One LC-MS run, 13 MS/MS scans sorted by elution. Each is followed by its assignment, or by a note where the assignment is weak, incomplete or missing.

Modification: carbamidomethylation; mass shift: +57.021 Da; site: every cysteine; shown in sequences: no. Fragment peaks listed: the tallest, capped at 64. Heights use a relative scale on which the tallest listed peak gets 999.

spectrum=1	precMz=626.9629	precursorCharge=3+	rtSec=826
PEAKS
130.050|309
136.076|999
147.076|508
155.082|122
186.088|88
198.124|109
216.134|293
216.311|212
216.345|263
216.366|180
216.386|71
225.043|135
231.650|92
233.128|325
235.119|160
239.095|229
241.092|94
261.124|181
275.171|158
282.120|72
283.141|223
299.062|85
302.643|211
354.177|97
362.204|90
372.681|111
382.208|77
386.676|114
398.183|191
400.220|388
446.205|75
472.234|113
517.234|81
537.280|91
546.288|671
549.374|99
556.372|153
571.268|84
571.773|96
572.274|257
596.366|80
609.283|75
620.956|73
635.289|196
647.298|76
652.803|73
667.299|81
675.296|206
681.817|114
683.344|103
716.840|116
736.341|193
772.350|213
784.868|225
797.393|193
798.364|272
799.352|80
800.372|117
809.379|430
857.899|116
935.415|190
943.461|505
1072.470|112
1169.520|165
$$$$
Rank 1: YPGQASGHHPYHPSSKQ selected as M+1 (99%)
Modified residues: none; Order not shown by the fragments: G3-Q4, S6-H8, P10-Y11, P13-S14
Marked peaks: {"y1-NH3": 130.050, "Imm-Y": 136.076, "y1": 147.076, "int PG": 155.082, "int GQ": 186.088, "int SK-H2O": 198.124, "int SK": 216.134, "a2": 233.128, "int HP": 235.119, "b2": 261.124, "y2": 275.171, "int SGH": 282.120, "int PGQ": 283.141, "int PGQA": 354.177, "y3": 362.204, "int HPY": 398.183, "int PSSK": 400.220, "b4": 446.205, "y8²⁺": 472.234, "b5": 517.234, "y5": 546.288, "y16³⁺": 572.274, "prec-NH3³⁺": 620.956, "y6": 683.344, "y13²⁺": 716.840, "y14-NH3²⁺": 772.350, "b8": 798.364, "y15-H2O²⁺": 800.372, "y15²⁺": 809.379, "y16²⁺": 857.899, "b9": 935.415, "y8": 943.461}

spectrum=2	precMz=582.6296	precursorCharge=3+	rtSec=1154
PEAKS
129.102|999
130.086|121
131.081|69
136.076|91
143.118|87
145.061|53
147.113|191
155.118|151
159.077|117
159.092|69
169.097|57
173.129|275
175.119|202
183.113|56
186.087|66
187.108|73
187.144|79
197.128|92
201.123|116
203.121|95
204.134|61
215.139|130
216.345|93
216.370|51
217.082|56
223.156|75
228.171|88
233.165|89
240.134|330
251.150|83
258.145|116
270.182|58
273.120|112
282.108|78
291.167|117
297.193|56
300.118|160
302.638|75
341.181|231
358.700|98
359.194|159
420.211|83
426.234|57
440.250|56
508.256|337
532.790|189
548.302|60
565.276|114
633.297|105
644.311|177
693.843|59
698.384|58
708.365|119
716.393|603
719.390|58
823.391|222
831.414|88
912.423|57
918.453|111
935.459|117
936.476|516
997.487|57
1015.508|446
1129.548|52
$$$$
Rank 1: GSLTVSANPSDPAKESGK selected as M+1 (99%)
Modified residues: none; Order not shown by the fragments: G1-S2, S6-A7, P12-A13
Marked peaks: {"y1-H2O": 129.102, "y1-NH3": 130.086, "int SA-CO": 131.081, "b2": 145.061, "y1": 147.113, "int SA": 159.077, "int PA": 169.097, "int SL-CO": 173.129, "int SL-H2O": 183.113, "int AN": 186.087, "y2-NH3": 187.108, "int LT-CO": 187.144, "int LT-H2O": 197.128, "int SL": 201.123, "y2": 204.134, "int LT": 215.139, "int ES": 217.082, "b3-H2O": 240.134, "b3": 258.145, "int SAN": 273.120, "int PSD-H2O": 282.108, "y3": 291.167, "int PAK": 297.193, "int PSD": 300.118, "b4-H2O": 341.181, "y7²⁺": 358.700, "b4": 359.194, "y4": 420.211, "int PAKE": 426.234, "b5-H2O": 440.250, "y10²⁺": 508.256, "y5": 548.302, "y11²⁺": 565.276, "y13²⁺": 644.311, "y14²⁺": 693.843, "y7-H2O": 698.384, "y7": 716.393, "y8": 831.414, "y9": 918.453, "y10-H2O": 997.487, "y10": 1015.508, "y11": 1129.548}

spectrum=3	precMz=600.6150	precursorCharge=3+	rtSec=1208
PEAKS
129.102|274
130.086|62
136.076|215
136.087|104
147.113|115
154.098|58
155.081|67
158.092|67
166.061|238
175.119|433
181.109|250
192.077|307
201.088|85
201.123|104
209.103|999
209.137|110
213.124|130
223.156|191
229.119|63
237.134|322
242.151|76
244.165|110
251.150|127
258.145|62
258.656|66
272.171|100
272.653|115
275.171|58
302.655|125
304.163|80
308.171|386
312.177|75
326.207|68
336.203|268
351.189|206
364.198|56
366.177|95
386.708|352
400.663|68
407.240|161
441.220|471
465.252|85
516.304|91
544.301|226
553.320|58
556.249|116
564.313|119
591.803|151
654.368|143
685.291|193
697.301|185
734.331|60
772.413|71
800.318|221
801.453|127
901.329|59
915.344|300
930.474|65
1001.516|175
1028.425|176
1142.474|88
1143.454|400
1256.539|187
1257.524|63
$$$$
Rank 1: AHVVHIDIDDEN[Deamidated]HER (99%)
Modified residues: deamidation on N12; Order not shown by the fragments: A1-H2
Marked peaks: {"y1-NH3": 158.092, "y1": 175.119, "a2": 181.109, "int ID-CO": 201.123, "b2": 209.103, "int HI-CO": 223.156, "int ID": 229.119, "int HV": 237.134, "int HI": 251.150, "b5²⁺": 272.653, "y2": 304.163, "b3": 308.171, "int HVV": 336.203, "int HID": 366.177, "b7²⁺": 386.708, "y6²⁺": 400.663, "b4": 407.240, "y3": 441.220, "a5": 516.304, "b5": 544.301, "y4": 556.249, "y5": 685.291, "y11²⁺": 697.301, "b7": 772.413, "y6": 800.318, "y7": 915.344, "y8": 1028.425, "y9": 1143.454, "y10": 1256.539}

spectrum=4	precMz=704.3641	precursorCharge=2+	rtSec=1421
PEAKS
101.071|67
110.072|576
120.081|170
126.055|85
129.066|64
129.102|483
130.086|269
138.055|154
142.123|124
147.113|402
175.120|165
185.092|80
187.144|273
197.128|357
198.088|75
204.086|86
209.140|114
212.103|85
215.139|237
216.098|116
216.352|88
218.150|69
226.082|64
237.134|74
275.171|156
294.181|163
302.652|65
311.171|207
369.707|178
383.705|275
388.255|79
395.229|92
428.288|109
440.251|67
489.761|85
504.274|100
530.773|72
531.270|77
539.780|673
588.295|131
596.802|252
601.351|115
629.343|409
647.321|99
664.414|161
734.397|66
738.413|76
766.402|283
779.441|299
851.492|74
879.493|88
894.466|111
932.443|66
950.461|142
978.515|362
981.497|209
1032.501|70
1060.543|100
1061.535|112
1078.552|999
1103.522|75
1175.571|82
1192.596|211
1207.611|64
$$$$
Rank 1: LTNPSDDRITFK selected as M+1 (90%)
Modified residues: none; Order not shown by the fragments: R8-I9
Marked peaks: {"Imm-F": 120.081, "y1-H2O": 129.102, "y1-NH3": 130.086, "y1": 147.113, "int PS": 185.092, "a2": 187.144, "b2-H2O": 197.128, "int TN-H2O": 198.088, "int NP": 212.103, "b2": 215.139, "int TN": 216.098, "y2": 294.181, "b3-H2O": 311.171, "y3": 395.229, "y9-H2O²⁺": 530.773, "y9-NH3²⁺": 531.270, "y9²⁺": 539.780, "y10²⁺": 596.802, "y11²⁺": 647.321, "y5": 664.414, "y6": 779.441, "y7": 894.466, "y8": 981.497, "y9-H2O": 1060.543, "y9-NH3": 1061.535, "y9": 1078.552, "y10-NH3": 1175.571, "y10": 1192.596}

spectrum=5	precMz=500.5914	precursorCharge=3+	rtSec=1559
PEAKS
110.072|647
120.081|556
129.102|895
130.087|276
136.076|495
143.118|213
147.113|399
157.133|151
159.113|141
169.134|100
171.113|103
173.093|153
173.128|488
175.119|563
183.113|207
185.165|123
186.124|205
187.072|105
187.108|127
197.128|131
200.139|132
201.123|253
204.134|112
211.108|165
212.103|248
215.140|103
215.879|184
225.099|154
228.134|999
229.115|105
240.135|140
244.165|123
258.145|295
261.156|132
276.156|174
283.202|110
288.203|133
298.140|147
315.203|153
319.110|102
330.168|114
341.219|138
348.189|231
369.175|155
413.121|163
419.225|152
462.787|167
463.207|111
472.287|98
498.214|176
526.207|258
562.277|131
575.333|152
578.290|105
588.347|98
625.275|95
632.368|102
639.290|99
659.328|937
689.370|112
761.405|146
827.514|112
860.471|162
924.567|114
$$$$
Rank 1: ICDHLVEGSLVEK selected as M+1 (99%)
Modified residues: only the fixed ones; Order not shown by the fragments: I1-H4, S9-V11
Marked peaks: {"Imm-H": 110.072, "y1-H2O": 129.102, "y1-NH3": 130.087, "y1": 147.113, "y2-H2O": 258.145, "y2": 276.156, "a4": 498.214, "b4": 526.207, "y5": 575.333, "y6": 632.368, "b5": 639.290, "y7": 761.405, "y8": 860.471}

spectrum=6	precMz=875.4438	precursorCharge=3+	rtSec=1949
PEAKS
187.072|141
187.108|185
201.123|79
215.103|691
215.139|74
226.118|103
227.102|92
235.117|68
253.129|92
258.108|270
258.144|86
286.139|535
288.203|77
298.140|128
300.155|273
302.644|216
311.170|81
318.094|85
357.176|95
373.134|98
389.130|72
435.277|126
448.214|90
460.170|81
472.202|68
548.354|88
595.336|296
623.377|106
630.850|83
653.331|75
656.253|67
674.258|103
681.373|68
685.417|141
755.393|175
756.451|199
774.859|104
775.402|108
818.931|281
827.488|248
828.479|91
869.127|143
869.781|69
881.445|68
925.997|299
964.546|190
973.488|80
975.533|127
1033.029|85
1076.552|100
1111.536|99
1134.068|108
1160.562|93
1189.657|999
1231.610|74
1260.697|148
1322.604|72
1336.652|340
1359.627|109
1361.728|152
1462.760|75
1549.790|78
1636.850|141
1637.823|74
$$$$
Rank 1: VDAADSDVTLSSTTAPQHAAHIFLR selected as M+1 (99%)
Modified residues: none; Order not shown by the fragments: V1-D2, S6-D7, T9-L10, S11-T13, P16-Q17, L24-R25
Marked peaks: {"int DA": 187.072, "a2": 187.108, "int VT": 201.123, "b2": 215.103, "int TL": 215.139, "int PQ": 226.118, "int DAA": 258.108, "a3": 258.144, "b3": 286.139, "y2": 288.203, "int DSD": 318.094, "b4": 357.176, "int DAAD": 373.134, "int ADSD": 389.130, "y3": 435.277, "b5": 472.202, "y4": 548.354, "y10²⁺": 595.336, "y11²⁺": 630.850, "b7-H2O": 656.253, "b7": 674.258, "y12²⁺": 681.373, "y5": 685.417, "y6": 756.451, "y15²⁺": 818.931, "y7": 827.488, "y17²⁺": 925.997, "y8": 964.546, "y18²⁺": 975.533, "y20²⁺": 1076.552, "y21²⁺": 1134.068, "y10": 1189.657, "y11": 1260.697, "y12": 1361.728, "y15": 1636.850}

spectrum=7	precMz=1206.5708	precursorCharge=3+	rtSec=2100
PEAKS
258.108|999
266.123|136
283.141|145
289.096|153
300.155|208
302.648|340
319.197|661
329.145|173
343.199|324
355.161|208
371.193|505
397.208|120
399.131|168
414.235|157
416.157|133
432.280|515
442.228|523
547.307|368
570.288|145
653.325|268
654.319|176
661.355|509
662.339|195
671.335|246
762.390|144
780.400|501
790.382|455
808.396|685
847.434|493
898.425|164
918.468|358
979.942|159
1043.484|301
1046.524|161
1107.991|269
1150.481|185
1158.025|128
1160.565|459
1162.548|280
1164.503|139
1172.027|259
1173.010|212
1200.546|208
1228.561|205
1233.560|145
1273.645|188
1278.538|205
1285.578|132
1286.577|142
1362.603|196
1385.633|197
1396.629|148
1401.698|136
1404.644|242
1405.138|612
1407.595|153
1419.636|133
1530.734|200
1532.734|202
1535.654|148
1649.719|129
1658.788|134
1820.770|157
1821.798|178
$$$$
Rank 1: AADLAQTHPQEAEGICQHQEQINQAWNDLTAK selected as M+2 (99%)
Modified residues: only the fixed ones; Order not shown by the fragments: A1-D3, P9-E11, A12-E13, C16-Q17, T30-K32
Marked peaks: {"b3": 258.108, "int QH": 266.123, "int CQ": 289.096, "int ADL": 300.155, "y3": 319.197, "int QEA": 329.145, "a4": 343.199, "int PQE": 355.161, "b4": 371.193, "a5": 414.235, "int WND": 416.157, "y4": 432.280, "b5": 442.228, "y5": 547.307, "b6": 570.288, "b7-H2O": 653.325, "b7-NH3": 654.319, "y6": 661.355, "b7": 671.335, "a8": 780.400, "b8-H2O": 790.382, "b8": 808.396, "y7": 847.434, "y15²⁺": 898.425, "y8": 918.468, "b19²⁺": 1043.484, "y9": 1046.524, "b20²⁺": 1107.991, "y10": 1160.565, "b11": 1162.548, "b21²⁺": 1172.027, "b22²⁺": 1228.561, "y11": 1273.645, "b23²⁺": 1285.578, "b13": 1362.603, "y12": 1401.698, "y24²⁺": 1404.644, "y24²⁺ M+1": 1405.138, "b14": 1419.636, "y13": 1530.734, "b15": 1532.734, "y14": 1658.788}

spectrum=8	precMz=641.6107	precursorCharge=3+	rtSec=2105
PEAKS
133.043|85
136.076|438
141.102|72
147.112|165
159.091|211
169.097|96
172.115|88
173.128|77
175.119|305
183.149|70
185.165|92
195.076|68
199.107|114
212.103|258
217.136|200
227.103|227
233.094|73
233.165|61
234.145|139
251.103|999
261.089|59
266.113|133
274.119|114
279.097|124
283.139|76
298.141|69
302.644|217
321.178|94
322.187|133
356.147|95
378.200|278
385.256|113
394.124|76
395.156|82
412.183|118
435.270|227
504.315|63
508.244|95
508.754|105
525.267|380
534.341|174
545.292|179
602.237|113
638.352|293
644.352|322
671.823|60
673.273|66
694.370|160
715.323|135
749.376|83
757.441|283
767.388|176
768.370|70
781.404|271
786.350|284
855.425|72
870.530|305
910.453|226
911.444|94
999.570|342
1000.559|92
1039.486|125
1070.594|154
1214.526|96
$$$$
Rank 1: DYDWKDSNMELFGSSK selected as M+1 (80%); or DYDWKDSN[Deamidated]MELFGSSK (10%)
Either deamidation, or the instrument picked a heavier isotope.
Marked peaks for the leading candidate: {"Imm-Y": 136.076, "y1": 147.112, "Imm-W": 159.091, "y2": 234.145, "a2": 251.103, "b2-H2O": 261.089, "b2": 279.097, "y3": 321.178, "y4": 378.200, "b3": 394.124, "y5-NH3": 508.244, "y5": 525.267, "y6": 638.352, "y12²⁺": 671.823, "y7-H2O": 749.376, "y7": 767.388, "y11": 1214.526}

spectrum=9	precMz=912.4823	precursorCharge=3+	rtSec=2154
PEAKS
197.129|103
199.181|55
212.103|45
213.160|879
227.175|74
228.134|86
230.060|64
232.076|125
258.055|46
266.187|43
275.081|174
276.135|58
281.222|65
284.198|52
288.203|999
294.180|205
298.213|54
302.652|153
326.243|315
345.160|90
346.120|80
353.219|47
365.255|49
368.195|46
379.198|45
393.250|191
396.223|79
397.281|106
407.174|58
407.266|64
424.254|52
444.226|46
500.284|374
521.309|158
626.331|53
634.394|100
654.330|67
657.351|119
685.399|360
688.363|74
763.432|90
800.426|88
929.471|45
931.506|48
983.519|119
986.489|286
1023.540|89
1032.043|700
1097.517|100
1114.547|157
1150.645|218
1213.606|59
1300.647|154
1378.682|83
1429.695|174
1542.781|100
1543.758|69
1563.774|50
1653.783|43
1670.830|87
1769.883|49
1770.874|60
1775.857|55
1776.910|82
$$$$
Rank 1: VLLACNPPVVQIESVQGEDGKPDLR selected as M+2 (98%)
Modified residues: only the fixed ones; Order not shown by the fragments: V1-L2, C5-N6, P8-V10, G20-K21, P22-D23, L24-R25
Marked peaks: {"int PV": 197.129, "int LL-CO": 199.181, "int NP": 212.103, "b2": 213.160, "int LL": 227.175, "int VQ": 228.134, "int AC": 232.076, "int CN": 275.081, "y2": 288.203, "int PPV": 294.180, "int LLA": 298.213, "b3": 326.243, "int LAC": 345.160, "int ACN": 346.120, "int PPVV": 393.250, "b4": 397.281, "int PVVQ": 424.254, "y4": 500.284, "int PPVVQ": 521.309, "int PPVVQI": 634.394, "b6-NH3": 654.330, "y6": 685.399, "y7": 800.426, "y8": 929.471, "y18²⁺": 983.519, "y9": 986.489, "y19²⁺": 1032.043, "y10-NH3": 1097.517, "y10": 1114.547, "y11": 1213.606, "y12": 1300.647, "y13": 1429.695, "y14": 1542.781, "y15": 1670.830}

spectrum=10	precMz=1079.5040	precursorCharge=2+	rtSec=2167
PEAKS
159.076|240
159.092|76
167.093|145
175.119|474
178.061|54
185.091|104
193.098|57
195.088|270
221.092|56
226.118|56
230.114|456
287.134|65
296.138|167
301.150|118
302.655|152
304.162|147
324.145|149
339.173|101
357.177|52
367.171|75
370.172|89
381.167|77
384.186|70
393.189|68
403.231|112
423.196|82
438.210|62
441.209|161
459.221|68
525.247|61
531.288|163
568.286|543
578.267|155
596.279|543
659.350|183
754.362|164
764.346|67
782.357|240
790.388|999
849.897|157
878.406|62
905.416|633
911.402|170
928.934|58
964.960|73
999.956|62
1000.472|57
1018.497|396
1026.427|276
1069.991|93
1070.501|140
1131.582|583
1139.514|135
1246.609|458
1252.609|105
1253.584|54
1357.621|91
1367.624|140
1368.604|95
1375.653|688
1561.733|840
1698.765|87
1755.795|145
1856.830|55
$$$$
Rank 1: SAAATGHWEDLIDMQQVER selected as M+1 (99%)
Modified residues: none; Order not shown by the fragments: S1-A2
Marked peaks: {"b2": 159.076, "Imm-W": 159.092, "int GH-CO": 167.093, "y1": 175.119, "int GH": 195.088, "b3": 230.114, "y2-NH3": 287.134, "int TGH": 296.138, "b4": 301.150, "y2": 304.162, "int HW": 324.145, "int QVE": 357.177, "int ATGH": 367.171, "int GHW": 381.167, "b5-H2O": 384.186, "y3": 403.231, "b6-H2O": 441.209, "b6": 459.221, "y4": 531.288, "a7": 568.286, "b7-H2O": 578.267, "b7": 596.279, "y5": 659.350, "a8": 754.362, "b8-H2O": 764.346, "b8": 782.357, "y6": 790.388, "y13²⁺": 849.897, "y14²⁺": 878.406, "y7": 905.416, "b9": 911.402, "y15²⁺": 928.934, "y8": 1018.497, "b10": 1026.427, "prec-H2O²⁺": 1069.991, "prec-NH3²⁺": 1070.501, "y9": 1131.582, "b11": 1139.514, "y10": 1246.609, "b13": 1367.624, "y11": 1375.653, "y12": 1561.733}

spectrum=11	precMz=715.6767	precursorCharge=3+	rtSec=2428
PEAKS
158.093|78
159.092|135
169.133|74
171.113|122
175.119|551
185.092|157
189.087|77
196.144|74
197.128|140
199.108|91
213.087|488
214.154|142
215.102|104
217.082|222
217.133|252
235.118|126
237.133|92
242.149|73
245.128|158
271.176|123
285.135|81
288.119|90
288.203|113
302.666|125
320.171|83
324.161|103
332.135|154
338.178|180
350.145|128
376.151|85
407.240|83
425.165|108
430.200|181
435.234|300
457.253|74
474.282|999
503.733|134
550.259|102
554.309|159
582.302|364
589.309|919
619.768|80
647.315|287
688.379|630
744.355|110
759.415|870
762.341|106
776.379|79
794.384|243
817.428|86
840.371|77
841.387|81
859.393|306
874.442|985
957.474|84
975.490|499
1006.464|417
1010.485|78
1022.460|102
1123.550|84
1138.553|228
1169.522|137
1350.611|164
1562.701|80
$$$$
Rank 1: FPTVHPDPDYTDAVDWLR selected as M+1 (99%)
Modified residues: none; Order not shown by the fragments: F1-P2, T3-H5, P6-D7, P8-D9
Marked peaks: {"y1-NH3": 158.093, "Imm-W": 159.092, "int AV": 171.113, "y1": 175.119, "int PD-CO": 185.092, "int TD-CO": 189.087, "int PT": 199.108, "int PD": 213.087, "int VD": 215.102, "int TD": 217.082, "a2": 217.133, "int HP": 235.118, "int VH": 237.133, "b2": 245.128, "y2-NH3": 271.176, "int TDA": 288.119, "y2": 288.203, "int HPD": 350.145, "int PDY": 376.151, "int PDPD": 425.165, "int PTVH": 435.234, "y3-NH3": 457.253, "y3": 474.282, "b9²⁺": 503.733, "a5": 554.309, "b5": 582.302, "y4": 589.309, "int PTVHPD": 647.315, "y5": 688.379, "y6": 759.415, "b7-H2O": 776.379, "b7": 794.384, "y14-H2O²⁺": 841.387, "y7": 874.442, "y8-H2O": 957.474, "y8": 975.490, "b9": 1006.464, "y9": 1138.553, "b10": 1169.522, "y13": 1562.701}

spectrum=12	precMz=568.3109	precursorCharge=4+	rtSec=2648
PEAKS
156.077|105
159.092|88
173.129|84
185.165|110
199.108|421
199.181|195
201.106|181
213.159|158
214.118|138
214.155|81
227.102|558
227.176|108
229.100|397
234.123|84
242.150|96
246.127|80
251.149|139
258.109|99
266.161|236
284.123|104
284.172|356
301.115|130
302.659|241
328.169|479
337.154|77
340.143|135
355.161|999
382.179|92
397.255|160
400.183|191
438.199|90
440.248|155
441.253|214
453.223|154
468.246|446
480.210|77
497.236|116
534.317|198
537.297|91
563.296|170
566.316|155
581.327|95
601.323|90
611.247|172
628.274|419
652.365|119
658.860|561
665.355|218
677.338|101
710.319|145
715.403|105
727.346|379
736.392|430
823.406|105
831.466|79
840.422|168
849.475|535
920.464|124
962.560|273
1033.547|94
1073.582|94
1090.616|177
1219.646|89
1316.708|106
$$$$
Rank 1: VNGEPMVLLPEQILAMHLHK selected as M+1 (99%)
Modified residues: none; Order not shown by the fragments: V1-N2, G3-E4, P10-E11, H19-K20
Marked peaks: {"int VL-CO": 185.165, "int EP-CO": 199.108, "int LL-CO": 199.181, "int PM-CO": 201.106, "int VL": 213.159, "b2": 214.118, "int QI-CO": 214.155, "int EP": 227.102, "int LL": 227.176, "int PM": 229.100, "int QI": 242.150, "int HL": 251.149, "int EQ": 258.109, "y2-H2O": 266.161, "int GEP": 284.123, "y2": 284.172, "int NGE": 301.115, "int PMV": 328.169, "int AMH": 340.143, "int PEQ": 355.161, "y3": 397.255, "b4": 400.183, "int PMVL": 441.253, "int LPEQ": 468.246, "b5-NH3": 480.210, "b5": 497.236, "y4": 534.317, "y9-NH3²⁺": 537.297, "int PEQIL": 581.327, "y10-H2O²⁺": 601.323, "b6-NH3": 611.247, "b6": 628.274, "int PEQILA": 652.365, "y11²⁺": 658.860, "y5": 665.355, "b7-NH3": 710.319, "y12²⁺": 715.403, "b7": 727.346, "y6": 736.392, "b8-NH3": 823.406, "b8": 840.422, "y7": 849.475, "y8": 962.560, "b10-NH3": 1033.547, "y9-NH3": 1073.582, "y9": 1090.616, "y11": 1316.708}

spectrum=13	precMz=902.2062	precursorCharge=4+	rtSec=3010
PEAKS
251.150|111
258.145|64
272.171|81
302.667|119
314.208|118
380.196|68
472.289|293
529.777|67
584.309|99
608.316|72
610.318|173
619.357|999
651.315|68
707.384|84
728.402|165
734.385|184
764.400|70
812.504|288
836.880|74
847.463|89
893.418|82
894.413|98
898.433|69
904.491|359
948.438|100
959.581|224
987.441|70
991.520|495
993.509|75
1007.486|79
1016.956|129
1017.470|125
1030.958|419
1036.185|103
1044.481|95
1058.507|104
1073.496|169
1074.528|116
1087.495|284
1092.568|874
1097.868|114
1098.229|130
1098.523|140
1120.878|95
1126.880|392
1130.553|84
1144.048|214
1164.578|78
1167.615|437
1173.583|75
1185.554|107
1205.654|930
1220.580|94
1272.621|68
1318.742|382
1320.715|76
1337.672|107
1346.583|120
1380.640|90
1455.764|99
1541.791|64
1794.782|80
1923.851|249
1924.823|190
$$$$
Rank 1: LLSGESDVELEREDATYLEHLLTSGIDFPISR selected as M+1 (90%)
Modified residues: none; Order not shown by the fragments: G4-E19, P29-R32
Marked peaks: {"int HL": 251.150, "int LSG": 258.145, "b3": 314.208, "int LEH": 380.196, "y4": 472.289, "y5": 619.357, "y13²⁺": 728.402, "y6": 734.385, "y7": 847.463, "y8": 904.491, "y9": 991.520, "y10": 1092.568, "y29³⁺": 1097.868, "y30³⁺": 1126.880, "y20-NH3²⁺": 1130.553, "b20²⁺": 1144.048, "y31³⁺": 1164.578, "y11": 1205.654, "y12": 1318.742}

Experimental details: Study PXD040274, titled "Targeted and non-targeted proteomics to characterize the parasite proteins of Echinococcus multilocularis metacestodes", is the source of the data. Material from Echinococcus multilocularis was analysed. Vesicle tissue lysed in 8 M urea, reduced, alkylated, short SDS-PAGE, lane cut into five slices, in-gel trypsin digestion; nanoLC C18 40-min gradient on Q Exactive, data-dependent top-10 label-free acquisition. The sample: material: metacestode vesicle tissue; method: nanoLC C18, Q Exactive, data-dependent label-free. Proteins were subjected to digestion with trypsin. MS/MS fragmentation: HCD.